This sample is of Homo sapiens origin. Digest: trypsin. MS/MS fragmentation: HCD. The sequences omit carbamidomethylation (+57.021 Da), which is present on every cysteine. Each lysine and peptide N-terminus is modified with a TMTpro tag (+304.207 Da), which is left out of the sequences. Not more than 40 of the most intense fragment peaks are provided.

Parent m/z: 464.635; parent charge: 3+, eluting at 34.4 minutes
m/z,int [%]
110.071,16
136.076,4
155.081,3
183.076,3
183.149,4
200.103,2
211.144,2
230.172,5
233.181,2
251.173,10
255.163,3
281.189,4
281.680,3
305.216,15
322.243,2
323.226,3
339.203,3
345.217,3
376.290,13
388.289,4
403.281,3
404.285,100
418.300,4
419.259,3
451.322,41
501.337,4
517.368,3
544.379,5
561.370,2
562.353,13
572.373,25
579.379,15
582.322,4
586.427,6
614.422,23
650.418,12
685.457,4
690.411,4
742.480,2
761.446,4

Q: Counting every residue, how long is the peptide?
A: Number of residues: 7.

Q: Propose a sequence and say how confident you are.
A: VPAIQQK (secure, 99%)

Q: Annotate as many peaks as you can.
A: y2-NH3(2+) 281.680, intact tag 305.216, a1 376.290, b1 404.285, y1 451.322, b2 501.337, a3 544.379, y2-H2O 561.370, y2-NH3 562.353, b3 572.373, y2 579.379, b4 685.457, y3-NH3 690.411

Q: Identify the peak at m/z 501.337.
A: That peak, m/z 501.337, is b2: the first 2 residues (VP), charge 1+.

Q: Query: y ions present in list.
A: y1 and y2.

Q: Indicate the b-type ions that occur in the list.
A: b1, b2, b3 and b4.

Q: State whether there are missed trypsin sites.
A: There are none.